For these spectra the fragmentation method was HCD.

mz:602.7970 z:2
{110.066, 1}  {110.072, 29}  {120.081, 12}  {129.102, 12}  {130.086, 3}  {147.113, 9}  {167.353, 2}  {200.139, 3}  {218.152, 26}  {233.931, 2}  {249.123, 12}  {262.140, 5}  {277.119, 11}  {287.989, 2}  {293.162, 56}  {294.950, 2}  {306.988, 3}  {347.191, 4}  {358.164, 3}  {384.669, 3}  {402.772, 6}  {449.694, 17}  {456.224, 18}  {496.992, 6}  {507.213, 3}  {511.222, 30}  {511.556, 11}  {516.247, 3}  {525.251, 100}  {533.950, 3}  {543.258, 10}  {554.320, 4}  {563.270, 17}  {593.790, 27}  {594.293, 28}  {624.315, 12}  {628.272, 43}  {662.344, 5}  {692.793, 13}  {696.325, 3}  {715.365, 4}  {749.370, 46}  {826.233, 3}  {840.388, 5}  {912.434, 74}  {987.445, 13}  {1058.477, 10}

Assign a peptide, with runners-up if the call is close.
* [+42.0106]-LHYSVSEEAK 99%

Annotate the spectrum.
110.07 immonium H, 129.10 y1-H2O, 130.09 y1-NH3, 147.11 y1, 200.14 y2-H2O, 218.15 y2, 293.16 b2, 347.19 y3, 456.22 b3, 516.25 y9-H2O^2, 525.25 y9^2, 543.26 b4, 563.27 y5, 593.79 parent-H2O^2, 594.29 parent-H2O^2 13C, 624.32 b5-H2O, 662.34 y6, 749.37 y7, 840.39 b7-H2O, 912.43 y8, 987.45 b8, 1058.48 b9

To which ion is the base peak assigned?
Assignment for m/z 525.251: y9^2, i.e. the last 9 residues (HYSVSEEAK), charge 2+.

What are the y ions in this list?
y1, y2, y3, y5, y6, y7, y8 and y9.

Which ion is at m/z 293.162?
At m/z 293.162 the ion is b2, which denotes the first 2 residues (LH), charge 1+.